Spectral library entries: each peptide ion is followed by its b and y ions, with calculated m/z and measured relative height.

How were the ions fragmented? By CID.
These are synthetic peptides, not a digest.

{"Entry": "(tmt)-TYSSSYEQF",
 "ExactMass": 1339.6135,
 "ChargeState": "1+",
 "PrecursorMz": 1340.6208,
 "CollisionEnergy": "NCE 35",
 "peaks": [[494.281, 8, "b2"], [581.313, 13, "b3"], [668.345, 11, "b4"], [755.377, 23, "b5"], [918.441, 32, "b6"], [1010.410, 4, "y8"], [1047.483, 100, "b7"], [1175.542, 98, "b8"]]}

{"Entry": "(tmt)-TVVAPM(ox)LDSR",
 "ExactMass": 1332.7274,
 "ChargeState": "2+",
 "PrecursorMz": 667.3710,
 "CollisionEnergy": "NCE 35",
 "peaks": [[262.151, 100, "y2"], [331.218, 12, "b1"], [377.178, 2, "y3"], [430.286, 19, "b2"], [529.355, 24, "b3"], [600.392, 50, "b4"], [637.297, 4, "y5"], [734.350, 10, "y6"], [805.387, 15, "y7"], [844.480, 3, "b6"], [904.456, 16, "y8"], [957.564, 4, "b7"], [1003.524, 10, "y9"], [1072.591, 91, "b8"], [1159.623, 3, "b9"]]}

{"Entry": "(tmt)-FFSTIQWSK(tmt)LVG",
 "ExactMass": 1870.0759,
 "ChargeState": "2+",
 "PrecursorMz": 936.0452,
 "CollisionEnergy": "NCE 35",
 "peaks": [[377.239, 8, "b1"], [524.307, 8, "b2"], [611.339, 7, "b3"], [645.450, 6, "y4"], [712.387, 12, "b4"], [732.482, 14, "y5"], [792.453, 59, "b9^2"], [825.471, 13, "b5"], [848.995, 63, "b10^2"], [898.529, 100, "b11^2"], [918.561, 24, "y6"], [953.529, 15, "b6"], [1046.620, 16, "y7"], [1139.609, 8, "b7"], [1159.704, 7, "y8"], [1226.641, 4, "b8"], [1260.751, 7, "y9"], [1347.783, 9, "y10"], [1494.852, 8, "y11"]]}

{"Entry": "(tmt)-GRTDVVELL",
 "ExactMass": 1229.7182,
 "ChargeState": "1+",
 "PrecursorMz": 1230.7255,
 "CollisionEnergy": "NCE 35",
 "peaks": [[443.293, 6, "b2"], [544.340, 4, "b3"], [659.367, 68, "b4"], [758.436, 14, "b5"], [857.504, 16, "b6"], [944.541, 9, "y8"], [986.547, 100, "b7"], [1099.631, 48, "b8"]]}

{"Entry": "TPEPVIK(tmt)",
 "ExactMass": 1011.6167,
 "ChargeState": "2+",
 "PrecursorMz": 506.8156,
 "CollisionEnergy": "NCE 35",
 "peaks": [[199.108, 15, "b2"], [328.150, 31, "b3"], [343.244, 24, "y4^2"], [376.276, 73, "y1"], [407.765, 10, "y5^2"], [425.203, 2, "b4"], [456.292, 21, "y6^2"], [489.360, 45, "y2"], [524.271, 7, "b5"], [588.428, 11, "y3"], [637.356, 11, "b6"], [685.481, 100, "y4"], [814.524, 11, "y5"]]}

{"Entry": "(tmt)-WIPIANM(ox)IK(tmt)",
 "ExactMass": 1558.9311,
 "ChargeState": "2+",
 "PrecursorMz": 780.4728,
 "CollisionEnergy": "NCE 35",
 "peaks": [[376.276, 12, "y1"], [416.250, 48, "b1"], [489.360, 4, "y2"], [529.334, 80, "b2"], [739.470, 16, "b4"], [750.438, 12, "y4"], [810.508, 4, "b5"], [821.475, 8, "y5"], [1031.612, 100, "y7"], [1144.696, 12, "y8"], [1184.670, 8, "b8"]]}

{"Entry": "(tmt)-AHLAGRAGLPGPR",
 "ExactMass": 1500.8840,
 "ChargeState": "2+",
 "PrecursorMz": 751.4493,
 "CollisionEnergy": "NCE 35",
 "peaks": [[272.172, 11, "y2"], [301.207, 39, "b1"], [418.259, 11, "b6^2"], [426.246, 89, "y4"], [438.266, 56, "b2"], [482.288, 6, "b8^2"], [532.820, 17, "y11^2"], [539.330, 28, "y5"], [551.350, 61, "b3"], [587.356, 11, "b10^2"], [596.352, 33, "y6"], [601.349, 33, "y12^2"], [615.867, 22, "b11^2"], [622.387, 44, "b4"], [664.393, 50, "b12^2"], [667.389, 72, "y7"], [679.409, 67, "b5"], [835.510, 22, "b6"], [880.511, 11, "y9"], [906.547, 22, "b7"], [951.548, 22, "y10"], [963.569, 11, "b8"], [1064.632, 17, "y11"], [1076.653, 100, "b9"], [1173.705, 11, "b10"], [1201.691, 11, "y12"], [1230.727, 17, "b11"], [1327.780, 56, "b12"]]}

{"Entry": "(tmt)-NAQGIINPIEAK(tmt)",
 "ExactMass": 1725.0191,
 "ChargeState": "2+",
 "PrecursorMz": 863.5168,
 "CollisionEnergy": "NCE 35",
 "peaks": [[344.213, 16, "b1"], [376.276, 20, "y1"], [415.250, 19, "b2"], [447.313, 48, "y2"], [543.309, 32, "b3"], [576.355, 31, "y3"], [600.330, 31, "b4"], [689.440, 6, "y4"], [713.414, 66, "b5"], [786.492, 100, "y5"], [826.498, 65, "b6"], [900.535, 64, "y6"], [940.541, 87, "b7"], [1013.619, 55, "y7"], [1037.594, 3, "b8"], [1126.703, 11, "y8"], [1150.678, 17, "b9"], [1183.725, 41, "y9"], [1279.721, 36, "b10"], [1311.783, 14, "y10"], [1350.758, 14, "b11"], [1382.820, 14, "y11"]]}